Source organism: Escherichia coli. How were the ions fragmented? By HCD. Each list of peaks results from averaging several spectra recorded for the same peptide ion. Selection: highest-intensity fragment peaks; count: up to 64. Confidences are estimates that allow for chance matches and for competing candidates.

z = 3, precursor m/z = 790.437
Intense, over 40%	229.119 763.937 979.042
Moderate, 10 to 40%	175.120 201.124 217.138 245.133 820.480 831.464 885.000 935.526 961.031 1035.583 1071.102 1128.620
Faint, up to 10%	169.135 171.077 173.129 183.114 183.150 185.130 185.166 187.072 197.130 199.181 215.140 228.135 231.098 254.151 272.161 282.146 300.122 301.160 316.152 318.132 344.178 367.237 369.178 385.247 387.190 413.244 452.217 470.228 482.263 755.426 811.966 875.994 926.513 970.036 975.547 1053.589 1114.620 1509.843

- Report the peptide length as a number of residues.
  It has 20 residues.

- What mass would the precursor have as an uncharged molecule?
  A neutral mass of 2368.289 Da follows from (m/z − 1.00728) × 3.

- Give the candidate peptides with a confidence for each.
  IDALSTEIPAQVRPLYQLWR
Confidence: secure, 99%

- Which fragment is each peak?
  m/z 979.042: y16++
m/z 229.119: b2+
m/z 763.937: y12++
m/z 935.526: y15++
m/z 820.480: y13++
m/z 885.000: y14++
m/z 1035.583: y17++
m/z 1071.102: y18++
m/z 201.124: a2+
m/z 175.120: y1+
m/z 1128.620: y19++
m/z 1509.843: y12-NH3+
m/z 385.247: a4+
m/z 975.547: y7+
m/z 755.426: y12-NH3++
m/z 272.161: a3+
m/z 970.036: y16-H2O++
m/z 926.513: y15-H2O++
m/z 185.130: int. AL
m/z 187.072: int. DA
m/z 387.190: int. DALS
m/z 300.122: int. STE-H2O
m/z 318.132: int. STE
m/z 413.244: b4+
m/z 231.098: int. TE
m/z 344.178: int. TEI
m/z 228.135: int. QV
m/z 1114.620: y8-NH3+
m/z 811.966: y13-NH3++
m/z 282.146: b3-H2O+
m/z 482.263: b5-H2O+

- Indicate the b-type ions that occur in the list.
  b2 and b4.

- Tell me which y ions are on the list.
  y1, y7, y12, y13, y14, y15, y16, y17, y18 and y19.

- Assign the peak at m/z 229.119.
  The ion b2+ accounts for m/z 229.119: the first 2 residues (ID), charge 1+.